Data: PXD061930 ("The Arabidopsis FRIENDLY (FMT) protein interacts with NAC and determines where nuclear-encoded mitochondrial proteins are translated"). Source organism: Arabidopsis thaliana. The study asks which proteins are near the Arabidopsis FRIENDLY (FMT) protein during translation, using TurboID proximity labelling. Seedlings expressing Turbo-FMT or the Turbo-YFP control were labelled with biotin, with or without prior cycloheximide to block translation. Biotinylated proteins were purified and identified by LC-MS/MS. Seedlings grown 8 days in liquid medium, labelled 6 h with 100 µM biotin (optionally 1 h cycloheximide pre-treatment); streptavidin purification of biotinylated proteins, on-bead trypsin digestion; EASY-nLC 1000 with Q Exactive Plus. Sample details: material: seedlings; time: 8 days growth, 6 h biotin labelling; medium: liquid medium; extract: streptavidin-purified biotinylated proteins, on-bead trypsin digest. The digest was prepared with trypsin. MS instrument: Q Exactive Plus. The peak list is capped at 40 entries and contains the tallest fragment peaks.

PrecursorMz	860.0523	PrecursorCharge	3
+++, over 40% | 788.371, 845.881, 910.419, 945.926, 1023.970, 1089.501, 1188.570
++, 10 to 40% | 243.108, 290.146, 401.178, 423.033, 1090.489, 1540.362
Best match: ASNQMGVAEN[Deamidated]GDSKPDSSKNNPSSR
P(correct): 90%
Molecular formula: C100H164N34O44S
Error: -0.4 ppm
Matched intensity: 82%
Bond coverage: 7 of 24
Neutral mass: 2577.135 Da
Order not fixed by the main ion series: A1-Q4, G6-V7, G11-K14, P15-R25
Marked peaks: 243.108 int NQ, 401.178 b4, 788.371 y15^2, 845.881 y16^2, 910.419 y17^2, 945.926 y18^2, 1023.970 y20^2, 1089.501 y21^2, 1188.570 y11